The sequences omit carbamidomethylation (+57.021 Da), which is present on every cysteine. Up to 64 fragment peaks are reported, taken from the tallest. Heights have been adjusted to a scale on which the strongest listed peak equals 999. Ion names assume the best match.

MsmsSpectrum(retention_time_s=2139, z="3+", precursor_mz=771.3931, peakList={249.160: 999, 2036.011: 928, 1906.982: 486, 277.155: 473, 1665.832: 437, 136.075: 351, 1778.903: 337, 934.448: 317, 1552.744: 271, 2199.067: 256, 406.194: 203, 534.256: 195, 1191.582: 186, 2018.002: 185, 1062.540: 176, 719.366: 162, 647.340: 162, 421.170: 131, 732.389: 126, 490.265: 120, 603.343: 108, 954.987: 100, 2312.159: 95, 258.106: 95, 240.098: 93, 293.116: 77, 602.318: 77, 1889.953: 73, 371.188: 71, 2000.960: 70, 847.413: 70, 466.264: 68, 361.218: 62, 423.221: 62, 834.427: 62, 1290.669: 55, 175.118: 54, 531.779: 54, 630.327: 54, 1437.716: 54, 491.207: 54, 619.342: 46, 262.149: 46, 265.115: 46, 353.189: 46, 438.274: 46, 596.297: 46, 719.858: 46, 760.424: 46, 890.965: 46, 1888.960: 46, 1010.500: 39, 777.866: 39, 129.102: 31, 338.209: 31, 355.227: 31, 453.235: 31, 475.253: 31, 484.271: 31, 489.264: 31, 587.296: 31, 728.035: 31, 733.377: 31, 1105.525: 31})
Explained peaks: 175.118 -> y1 +R, 262.149 -> y2 +S, 361.218 -> y3 +V, 490.265 -> y4 +E, 603.343 -> y5 +I, 732.389 -> y6 +E, 847.413 -> y7 +D, 934.448 -> y8 +S, 1062.540 -> y9 +K, 531.779 -> y9(2+), 1191.582 -> y10 +E, 596.297 -> y10(2+), 1290.669 -> y11 +V, 1437.716 -> y12 +F, 719.366 -> y12(2+), 1552.744 -> y13 +D, 1665.832 -> y14 +I, 1778.903 -> y15 +L, 1906.982 -> y16 +Q, 2036.011 -> y17 +E, 2199.067 -> y18 +Y, 277.155 -> b2 +LY, 406.194 -> b3 +E, 534.256 -> b4 +Q, 647.340 -> b5 +L, 760.424 -> b6 +I, 733.377 -> b12(2+), 587.296 -> y10-H2O(2+), 1888.960 -> y16-H2O, 1889.953 -> y16-NH3, 2018.002 -> y17-H2O, 249.160 -> a2, 619.342 -> a5, 2312.159 -> prec, 240.098 -> internal EQ-H2O, 258.106 -> internal EQ, 421.170 -> internal YEQ, 475.253 -> internal IDFV, 136.075 -> imm(Y)
Top candidate: LYEQLIDFVEKSDEIEVSR
P(correct): 99%
Modified residues: none | Molecular formula: C103H162N24O36 | Calculated monoisotopic mass: 2311.1584 Da | Bonds covered: 18 of 18 | Measured neutral mass: 2311.157 Da | Stretches of unproven order: none

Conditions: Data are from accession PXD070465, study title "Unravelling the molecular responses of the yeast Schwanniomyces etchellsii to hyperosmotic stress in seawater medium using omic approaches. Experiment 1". The sample: organism: Schwanniomyces etchellsii; strain: CECT 11406; material: yeast cells. The peptides result from digestion with trypsin. Spectra from TripleTOF 6600+.